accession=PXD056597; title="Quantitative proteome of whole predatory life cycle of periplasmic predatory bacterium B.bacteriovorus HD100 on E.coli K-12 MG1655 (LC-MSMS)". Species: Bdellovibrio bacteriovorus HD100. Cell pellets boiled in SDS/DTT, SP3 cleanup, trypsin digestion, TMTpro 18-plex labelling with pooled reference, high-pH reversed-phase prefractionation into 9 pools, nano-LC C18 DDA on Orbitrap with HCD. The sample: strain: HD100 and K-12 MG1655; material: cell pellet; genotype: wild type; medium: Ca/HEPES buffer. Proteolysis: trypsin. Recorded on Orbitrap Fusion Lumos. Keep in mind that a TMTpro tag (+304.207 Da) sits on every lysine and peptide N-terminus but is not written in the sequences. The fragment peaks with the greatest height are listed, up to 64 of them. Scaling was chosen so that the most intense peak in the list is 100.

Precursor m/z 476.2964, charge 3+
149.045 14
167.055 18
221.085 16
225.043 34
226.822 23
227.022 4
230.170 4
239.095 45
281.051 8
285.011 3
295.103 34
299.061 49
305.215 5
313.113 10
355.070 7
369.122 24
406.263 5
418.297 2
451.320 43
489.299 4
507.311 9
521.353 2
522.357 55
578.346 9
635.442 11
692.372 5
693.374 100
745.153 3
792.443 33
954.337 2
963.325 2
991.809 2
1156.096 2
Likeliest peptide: TTADVLAK
ID confidence: 99%
Not ruled out: none close
PTMs: only the fixed ones
Molecular formula: C51[13C]14H113N11[15N]4O19
Calculated mass: 1425.8688 Da
Precursor mass error: -1.0 ppm
Cleavages seen: 7 of 7
From protein: Uncharacterized protein (Bd1668, Q6MMG3)
Location: 216-223
Measured neutral mass: 1425.867 Da
Order not shown by the fragments: none
Marked peaks: whole tag (305.215), b1 (406.263), y1 (451.320), b2-H2O (489.299), b2 (507.311), y2 (522.357), b3 (578.346), y3 (635.442), b4 (693.374), b5 (792.443)